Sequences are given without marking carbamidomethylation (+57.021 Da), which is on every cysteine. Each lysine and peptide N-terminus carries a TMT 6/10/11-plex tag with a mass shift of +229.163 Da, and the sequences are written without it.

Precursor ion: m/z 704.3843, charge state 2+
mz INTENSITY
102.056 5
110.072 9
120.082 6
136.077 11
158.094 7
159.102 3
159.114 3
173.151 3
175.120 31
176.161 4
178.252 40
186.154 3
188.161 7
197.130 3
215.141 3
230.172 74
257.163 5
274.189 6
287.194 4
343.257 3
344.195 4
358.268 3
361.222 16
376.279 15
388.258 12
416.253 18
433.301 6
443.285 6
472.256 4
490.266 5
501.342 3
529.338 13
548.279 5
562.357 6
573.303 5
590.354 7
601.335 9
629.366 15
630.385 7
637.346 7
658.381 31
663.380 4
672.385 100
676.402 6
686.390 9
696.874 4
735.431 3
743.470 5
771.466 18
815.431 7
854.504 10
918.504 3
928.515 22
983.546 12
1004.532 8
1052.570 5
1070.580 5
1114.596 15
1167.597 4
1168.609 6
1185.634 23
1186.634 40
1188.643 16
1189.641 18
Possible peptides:
1) WLELM(+15.99)ESVR [secure]
PTMs: oxidation on M5
Elemental formula: C60[13C]4H103N14[15N]O18S
Theoretical neutral mass: 1406.7431 Da
Matched intensity: 57%
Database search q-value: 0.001
Protein match: Carbonic anhydrase (Dhaf_2660, B8FW74)
Location: 127-135
Species: Desulfitobacterium hafniense
Assigned peaks:
m/z 672.39: p-CH4SO++
m/z 230.17: tag ion
m/z 658.38: b3+
m/z 175.12: y1+
m/z 928.52: y8-CH4SO+
m/z 416.25: b1+
m/z 771.47: b4+
m/z 361.22: y3+
m/z 529.34: b2+
m/z 388.26: a1+
m/z 983.55: b6-CH4SO+
m/z 854.50: b5-CH4SO+
m/z 686.39: y6-CH4SO+
m/z 630.39: a3+
m/z 815.43: y7-CH4SO+
m/z 158.09: y1-NH3+
m/z 274.19: y2+
m/z 1070.58: b7-CH4SO+
m/z 490.27: y4+
m/z 102.06: E immonium
m/z 743.47: a4+
m/z 257.16: y2-NH3+
m/z 573.30: y5-CH4SO+
m/z 472.26: y4-H2O+
m/z 344.20: y3-NH3+
m/z 918.50: b5+
m/z 501.34: a2+

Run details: Sample: Desulfitobacterium hafniense DCB-2. Protein cleavage by trypsin. Recorded with HCD fragmentation (instrument: Orbitrap Fusion Lumos).